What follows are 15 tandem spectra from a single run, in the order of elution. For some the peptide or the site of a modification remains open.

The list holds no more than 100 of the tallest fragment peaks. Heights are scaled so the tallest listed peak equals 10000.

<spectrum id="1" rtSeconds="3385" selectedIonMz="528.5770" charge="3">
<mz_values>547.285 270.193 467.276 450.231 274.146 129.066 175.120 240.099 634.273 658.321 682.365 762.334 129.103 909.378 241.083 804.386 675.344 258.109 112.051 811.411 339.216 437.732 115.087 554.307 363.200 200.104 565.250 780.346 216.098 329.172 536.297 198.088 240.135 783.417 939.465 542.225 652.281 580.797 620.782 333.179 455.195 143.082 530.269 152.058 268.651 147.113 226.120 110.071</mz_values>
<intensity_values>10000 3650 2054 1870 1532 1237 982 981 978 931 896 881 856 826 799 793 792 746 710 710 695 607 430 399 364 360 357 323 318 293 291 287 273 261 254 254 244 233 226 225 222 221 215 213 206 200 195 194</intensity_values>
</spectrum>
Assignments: y1 +R at 175.12; y3 +TS at 363.20; y4 +S at 450.23; y5 +P at 547.29; y5++ at 274.15; y6 +Q at 675.34; y7 +E at 804.39; b2 +RL at 270.19; b4 +S[+79.9663]Q at 565.25; b5 +S at 652.28; b6 +Q at 780.35; b7 +E at 909.38; b7++ at 455.20; y6-NH3 at 658.32; y6-H2O++ at 329.17; b3-H3PO4 at 339.22; b4-H3PO4 at 467.28; b5-H3PO4 at 554.31; b5-H2O at 634.27; b6-H3PO4 at 682.37; b6-H2O at 762.33; b7-H3PO4 at 811.41; b8-H3PO4 at 939.47; internal QS-H2O at 198.09; internal QS at 216.10; internal QP at 226.12; internal QE-H2O at 240.10; internal QE at 258.11
Sequences that fit:
1) RLS[+79.9663]QSQEQPSTSR 0.99

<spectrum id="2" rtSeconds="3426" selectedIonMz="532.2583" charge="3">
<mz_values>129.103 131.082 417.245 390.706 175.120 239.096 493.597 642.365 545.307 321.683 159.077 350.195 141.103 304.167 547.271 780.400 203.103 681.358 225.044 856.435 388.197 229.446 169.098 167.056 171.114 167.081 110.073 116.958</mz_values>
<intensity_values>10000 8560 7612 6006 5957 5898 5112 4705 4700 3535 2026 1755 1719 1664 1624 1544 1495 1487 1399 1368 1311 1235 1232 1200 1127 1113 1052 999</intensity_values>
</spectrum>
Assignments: y1 +R at 175.12; y2 +E at 304.17; y3 +L at 417.25; y4 +Q at 545.31; y5 +P at 642.37; y5++ at 321.68; b6++ at 350.20; b6-H2O at 681.36
Sequences that fit:
1) TKRPESSS[+79.9663]PQLER 0.60
2) TKRPESS[+79.9663]SPQLER 0.25
3) TKRPES[+79.9663]SSPQLER 0.05
Same sequence; the site is what is uncertain.

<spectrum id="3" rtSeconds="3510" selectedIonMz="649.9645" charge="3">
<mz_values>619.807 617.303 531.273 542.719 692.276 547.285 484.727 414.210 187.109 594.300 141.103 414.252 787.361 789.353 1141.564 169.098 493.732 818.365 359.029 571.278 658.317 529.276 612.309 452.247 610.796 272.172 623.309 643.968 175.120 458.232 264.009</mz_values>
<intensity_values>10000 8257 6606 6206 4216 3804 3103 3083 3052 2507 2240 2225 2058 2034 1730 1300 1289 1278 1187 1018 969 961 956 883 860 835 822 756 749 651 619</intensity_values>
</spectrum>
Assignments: y1 +R at 175.12; y2 +P at 272.17; y4 +AA at 414.25; y5 +D at 529.28; y6 +E at 658.32; y7 +E at 787.36; y8++ +K at 458.23; y10 +PE at 1141.56; y10++ at 571.28; y11++ +P at 619.81; y11-H2O++ at 610.80; b4-H3PO4 at 414.21; b6-H3PO4 at 612.31; b6-H2O at 692.28; precursor-H3PO4+++ at 617.30; precursor-H2O+++ at 643.97; internal AP-CO at 141.10; internal AP at 169.10
Sequences that fit:
1) RTSS[+79.9663]PTPPEKEEDAAPR 0.70
2) RTS[+79.9663]SPTPPEKEEDAAPR 0.15
3) RT[+79.9663]SSPTPPEKEEDAAPR 0.10
Same sequence; the site is what is uncertain.

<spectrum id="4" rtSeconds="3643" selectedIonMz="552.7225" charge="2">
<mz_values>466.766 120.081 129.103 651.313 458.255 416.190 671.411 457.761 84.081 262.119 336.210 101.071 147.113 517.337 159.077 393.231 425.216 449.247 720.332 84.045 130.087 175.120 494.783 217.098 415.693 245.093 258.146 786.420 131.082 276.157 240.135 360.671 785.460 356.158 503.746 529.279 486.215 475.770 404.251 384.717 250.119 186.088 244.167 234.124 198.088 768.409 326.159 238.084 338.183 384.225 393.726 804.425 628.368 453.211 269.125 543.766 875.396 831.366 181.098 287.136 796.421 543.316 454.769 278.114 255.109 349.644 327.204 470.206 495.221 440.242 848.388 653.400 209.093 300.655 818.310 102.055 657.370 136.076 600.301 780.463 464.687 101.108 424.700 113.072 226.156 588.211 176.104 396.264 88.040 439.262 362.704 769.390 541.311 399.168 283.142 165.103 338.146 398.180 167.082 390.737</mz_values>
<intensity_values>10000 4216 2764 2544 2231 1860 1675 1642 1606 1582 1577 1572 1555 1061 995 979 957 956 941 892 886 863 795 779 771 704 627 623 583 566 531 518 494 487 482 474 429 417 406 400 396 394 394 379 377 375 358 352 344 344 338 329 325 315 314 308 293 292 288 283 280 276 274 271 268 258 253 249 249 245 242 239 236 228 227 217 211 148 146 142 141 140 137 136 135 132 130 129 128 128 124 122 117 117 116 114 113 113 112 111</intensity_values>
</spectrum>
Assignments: y1 +R at 175.12; y2 +Y at 338.18; y3 +S at 425.22; y5 +PE at 651.31; y5++ at 326.16; y6 +S[+79.9663] at 818.31; b2 +TG at 159.08; b3 +Q at 287.14; y6-H3PO4 at 720.33; y6-H3PO4++ at 360.67; y7-H3PO4 at 848.39; y7-H3PO4++ at 424.70; y7-H2O++ at 464.69; b3-H2O at 269.13; b4-H3PO4 at 356.16; b5-H3PO4 at 453.21; a2 at 131.08; imm E-H2O at 84.05; imm Q at 101.07; imm E at 102.06; imm Y at 136.08
Sequences that fit:
1) TGQS[+79.9663]PESYR 0.99

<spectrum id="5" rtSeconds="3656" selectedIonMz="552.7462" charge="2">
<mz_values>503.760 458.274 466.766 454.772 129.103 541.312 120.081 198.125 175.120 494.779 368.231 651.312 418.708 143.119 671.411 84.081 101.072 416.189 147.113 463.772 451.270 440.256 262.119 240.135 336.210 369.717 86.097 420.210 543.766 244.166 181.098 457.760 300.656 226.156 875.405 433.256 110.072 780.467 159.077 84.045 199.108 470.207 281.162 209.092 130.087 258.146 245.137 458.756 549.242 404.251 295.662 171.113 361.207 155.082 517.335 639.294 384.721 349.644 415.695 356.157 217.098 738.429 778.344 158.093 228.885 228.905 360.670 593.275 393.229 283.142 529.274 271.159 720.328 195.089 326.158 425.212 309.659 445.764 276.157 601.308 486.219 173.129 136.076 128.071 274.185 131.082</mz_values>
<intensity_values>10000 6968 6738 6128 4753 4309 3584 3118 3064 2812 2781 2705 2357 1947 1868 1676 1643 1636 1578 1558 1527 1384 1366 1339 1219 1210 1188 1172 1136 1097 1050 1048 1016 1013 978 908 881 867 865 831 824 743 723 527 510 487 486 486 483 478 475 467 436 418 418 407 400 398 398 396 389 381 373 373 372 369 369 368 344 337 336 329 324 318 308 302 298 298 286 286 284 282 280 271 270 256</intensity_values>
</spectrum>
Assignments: y1 +R at 175.12; y2 +V at 274.19; y4 +PS at 458.27; y5 +T[+79.9663] at 639.29; b2 +GI at 171.11; y1-NH3 at 158.09; y5-H3PO4 at 541.31; y5-H3PO4++ at 271.16; y7-H3PO4++ at 418.71; b3-H3PO4 at 240.14; b4-H3PO4 at 368.23; b5-H3PO4 at 549.24; a2 at 143.12; precursor-H3PO4++ at 503.76; imm K-NH3 at 84.08; imm L/I at 86.10
Sequences that fit:
1) GIS[+79.9663]KT[+79.9663]PSVR 0.99

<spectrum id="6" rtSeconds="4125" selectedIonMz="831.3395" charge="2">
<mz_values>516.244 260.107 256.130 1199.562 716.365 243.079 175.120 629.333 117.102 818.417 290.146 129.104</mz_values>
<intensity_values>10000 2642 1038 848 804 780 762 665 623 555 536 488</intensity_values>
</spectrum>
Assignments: y1 +R at 175.12; y2 +D at 290.15; y4 +PE at 516.24; y5 +I at 629.33; y6 +S at 716.37; b2 +VC[+57.0215] at 260.11
Sequences that fit:
1) VC[+57.0215]STS[+79.9663]TETSIPEDR 0.25
2) VC[+57.0215]STST[+79.9663]ETSIPEDR 0.20
3) VC[+57.0215]S[+79.9663]TSTETSIPEDR 0.15
4) VC[+57.0215]ST[+79.9663]STETSIPEDR 0.15
Same sequence; the site is what is uncertain.

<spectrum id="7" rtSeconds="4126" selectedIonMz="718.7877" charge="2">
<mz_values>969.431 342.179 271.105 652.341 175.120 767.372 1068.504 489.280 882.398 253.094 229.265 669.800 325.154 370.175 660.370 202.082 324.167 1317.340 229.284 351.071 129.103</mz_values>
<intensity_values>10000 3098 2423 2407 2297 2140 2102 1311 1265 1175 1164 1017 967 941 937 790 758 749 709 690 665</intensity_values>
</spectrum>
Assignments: y1 +R at 175.12; y4 +SVQ at 489.28; y5 +Y at 652.34; y6 +D at 767.37; y7 +D at 882.40; y8 +S at 969.43; y9 +V at 1068.50; b2 +SN at 202.08; b3-H3PO4 at 271.11; b3-H2O at 351.07; b4-H3PO4 at 370.18; precursor-H3PO4++ at 669.80
Sequences that fit:
1) SNS[+79.9663]VSDDYSVQR 0.75
2) S[+79.9663]NSVSDDYSVQR 0.20
Same sequence; the site is what is uncertain.

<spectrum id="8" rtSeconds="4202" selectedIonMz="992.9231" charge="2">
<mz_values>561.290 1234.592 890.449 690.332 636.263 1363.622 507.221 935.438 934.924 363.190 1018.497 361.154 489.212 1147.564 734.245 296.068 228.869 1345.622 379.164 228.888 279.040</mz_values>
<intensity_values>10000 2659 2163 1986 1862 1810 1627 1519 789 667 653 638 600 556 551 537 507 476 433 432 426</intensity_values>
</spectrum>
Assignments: y3 +SEK at 363.19; y5 +PT at 561.29; y6 +E at 690.33; y8 +SL at 890.45; y9 +Q at 1018.50; y10 +E at 1147.56; y11 +S at 1234.59; y12 +E at 1363.62; b2 +QS[+79.9663] at 296.07; y12-H2O at 1345.62; b2-NH3 at 279.04; b6-NH3 at 734.25
Sequences that fit:
1) QS[+79.9663]PTQESEQSLEPTSEK 0.90
2) QSPT[+79.9663]QESEQSLEPTSEK 0.05
Same sequence; the site is what is uncertain.

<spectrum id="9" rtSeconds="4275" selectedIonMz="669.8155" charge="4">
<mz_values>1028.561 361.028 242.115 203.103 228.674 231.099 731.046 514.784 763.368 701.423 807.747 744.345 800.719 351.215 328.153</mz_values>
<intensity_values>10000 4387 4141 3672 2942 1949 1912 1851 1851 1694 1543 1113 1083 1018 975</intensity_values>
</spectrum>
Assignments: y6 at 701.42; y6++ at 351.22; y9 +PTE at 1028.56; y9++ at 514.78; b3-H3PO4 at 242.12; internal TE-CO at 203.10; internal TE at 231.10; internal PTE at 328.15
Sequences that fit:
1) GT[+79.9663]TEGGDHLSNEELKPTEPVETKK 0.25
2) GTTEGGDHLS[+79.9663]NEELKPTEPVETKK 0.20
3) GTT[+79.9663]EGGDHLSNEELKPTEPVETKK 0.15
Same sequence; the site is what is uncertain.

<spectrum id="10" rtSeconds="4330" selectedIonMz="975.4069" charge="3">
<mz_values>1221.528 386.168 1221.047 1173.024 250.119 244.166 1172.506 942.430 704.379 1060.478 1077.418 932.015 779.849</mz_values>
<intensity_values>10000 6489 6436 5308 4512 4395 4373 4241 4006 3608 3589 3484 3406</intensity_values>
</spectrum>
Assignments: y6 at 704.38; y14++ at 779.85; y21++ at 1172.51; y22++ +P at 1221.05; b4-H3PO4 at 386.17
Sequences that fit:
1) TSQS[+79.9663]PPESNQETSDAHNQSDAMNQLK 0.35
2) TS[+79.9663]QSPPESNQETSDAHNQSDAMNQLK 0.15
3) T[+79.9663]SQSPPESNQETSDAHNQSDAMNQLK 0.10
Same sequence; the site is what is uncertain.

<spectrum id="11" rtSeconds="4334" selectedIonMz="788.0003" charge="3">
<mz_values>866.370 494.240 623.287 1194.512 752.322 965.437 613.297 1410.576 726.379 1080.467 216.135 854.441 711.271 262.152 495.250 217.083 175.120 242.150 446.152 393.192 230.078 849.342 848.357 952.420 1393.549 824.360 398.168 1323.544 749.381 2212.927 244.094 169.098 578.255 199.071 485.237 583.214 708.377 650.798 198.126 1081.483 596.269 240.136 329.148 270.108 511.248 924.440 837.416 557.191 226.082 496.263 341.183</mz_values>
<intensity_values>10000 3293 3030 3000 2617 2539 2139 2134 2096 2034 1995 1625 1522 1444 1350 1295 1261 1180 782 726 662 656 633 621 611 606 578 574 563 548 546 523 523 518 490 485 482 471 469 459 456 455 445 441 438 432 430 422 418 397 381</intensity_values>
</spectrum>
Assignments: y1 +R at 175.12; y2 +S at 262.15; y3 +M at 393.19; y4 +T at 494.24; y5 +E at 623.29; y6 +E at 752.32; y7 +N at 866.37; y8 +V at 965.44; y9 +D at 1080.47; y10 +N at 1194.51; y11 +E at 1323.54; y12 +S at 1410.58; b2 +SK at 216.14; b5 +S[+79.9663]AE at 583.21; b6 +Q at 711.27; b7 +L at 824.36; b8 +Q at 952.42; y7-H2O at 848.36; y7-NH3 at 849.34; y12-NH3 at 1393.55; b2-H2O at 198.13; b5-H3PO4 at 485.24; b6-H3PO4 at 613.30; b7-H3PO4 at 726.38; b8-H3PO4 at 854.44; internal SE-H2O at 199.07; internal SE at 217.08; internal EN-H2O at 226.08; internal ND at 230.08; internal QL at 242.15; internal EN at 244.09; internal AEQ at 329.15; internal SEND at 446.15
Sequences that fit:
1) SKS[+79.9663]AEQLQSENDVNEETMSR 0.95

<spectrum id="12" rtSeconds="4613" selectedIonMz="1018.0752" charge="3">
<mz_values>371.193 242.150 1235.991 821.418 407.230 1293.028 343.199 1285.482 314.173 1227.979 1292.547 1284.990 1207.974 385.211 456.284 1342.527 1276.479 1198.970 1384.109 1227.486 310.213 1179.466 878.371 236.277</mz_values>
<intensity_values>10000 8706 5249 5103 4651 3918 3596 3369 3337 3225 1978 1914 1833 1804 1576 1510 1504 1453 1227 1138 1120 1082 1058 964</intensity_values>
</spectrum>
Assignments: y3 +PYK at 407.23; y6 +ERE at 821.42; y24++ at 1284.99; b3 +AVA at 242.15; b4 +E at 371.19; y24-H3PO4++ at 1235.99; a4 at 343.20; internal AEL at 314.17; y24++ 13C at 1285.48
Sequences that fit:
1) AVAELGGGNSNDDDSMSGSNS[+79.9663]ADEREPYK 0.15
2) AVAELGGGNSNDDDSMSGS[+79.9663]NSADEREPYK 0.15
3) AVAELGGGNSNDDDSMS[+79.9663]GSNSADEREPYK 0.10
4) AVAELGGGNSNDDDS[+79.9663]MSGSNSADEREPYK 0.10
Same sequence; the site is what is uncertain.

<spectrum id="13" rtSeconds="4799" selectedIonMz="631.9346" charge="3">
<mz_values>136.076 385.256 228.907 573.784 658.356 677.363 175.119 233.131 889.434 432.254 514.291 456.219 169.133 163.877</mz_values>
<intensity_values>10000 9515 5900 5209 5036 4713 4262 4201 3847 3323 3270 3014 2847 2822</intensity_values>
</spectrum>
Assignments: y1 +R at 175.12; y3 +PL at 385.26; y4 +E at 514.29; y5 +Y at 677.36; y7 +PD at 889.43; imm Y at 136.08
Sequences that fit:
1) YTHRS[+79.9663]VT[+79.9663]PDYEPLR 0.40
2) YT[+79.9663]HRSVT[+79.9663]PDYEPLR 0.25
3) YT[+79.9663]HRS[+79.9663]VTPDYEPLR 0.10
4) Y[+79.9663]THRSVT[+79.9663]PDYEPLR 0.05
Same sequence; the site is what is uncertain.

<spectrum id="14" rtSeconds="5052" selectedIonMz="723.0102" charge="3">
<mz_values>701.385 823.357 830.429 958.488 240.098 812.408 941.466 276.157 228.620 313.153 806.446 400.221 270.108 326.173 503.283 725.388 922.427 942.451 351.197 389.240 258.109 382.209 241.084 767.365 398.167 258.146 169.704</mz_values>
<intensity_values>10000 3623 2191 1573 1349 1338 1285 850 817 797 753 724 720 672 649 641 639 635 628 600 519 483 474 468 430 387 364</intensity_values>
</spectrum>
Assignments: y2 +EK at 276.16; y3 +L at 389.24; y4 +N at 503.28; y6 +PT at 701.39; y6++ at 351.20; y7 +E at 830.43; y8 +Q at 958.49; b7 at 823.36; b8 +V at 922.43; y2-H2O at 258.15; y7-H2O at 812.41; y8-NH3 at 941.47; b4-H3PO4 at 400.22; b7-H3PO4 at 725.39; internal EQ-H2O at 240.10; internal EQ at 258.11; internal PTN at 313.15; internal PLD at 326.17
Sequences that fit:
1) KTST[+79.9663]PLDVGTEQEPTNLEK 0.65
2) KTS[+79.9663]TPLDVGTEQEPTNLEK 0.20
3) KT[+79.9663]STPLDVGTEQEPTNLEK 0.15
Same sequence; the site is what is uncertain.

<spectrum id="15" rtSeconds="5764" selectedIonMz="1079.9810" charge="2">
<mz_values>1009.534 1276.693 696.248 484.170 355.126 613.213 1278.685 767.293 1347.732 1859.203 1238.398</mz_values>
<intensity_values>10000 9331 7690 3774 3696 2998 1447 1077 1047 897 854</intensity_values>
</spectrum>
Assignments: y9 at 1009.53; y12 +PVA at 1276.69; y13 +A at 1347.73; b3-H3PO4 at 355.13; b4-H3PO4 at 484.17; b5-H3PO4 at 613.21
Sequences that fit:
1) [+42.0106]-S[+79.9663]DQEETAPVAPPPLTAEER 0.90

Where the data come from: The sample was taken from Caenorhabditis elegans. Young adult worms sonicated in PTS buffer; biotinylated proteins enriched on streptavidin agarose; reduced, alkylated, trypsin digested, detergent removed, C18 desalted. Protease: trypsin. Fragmentation: HCD; instrument: Q Exactive HF.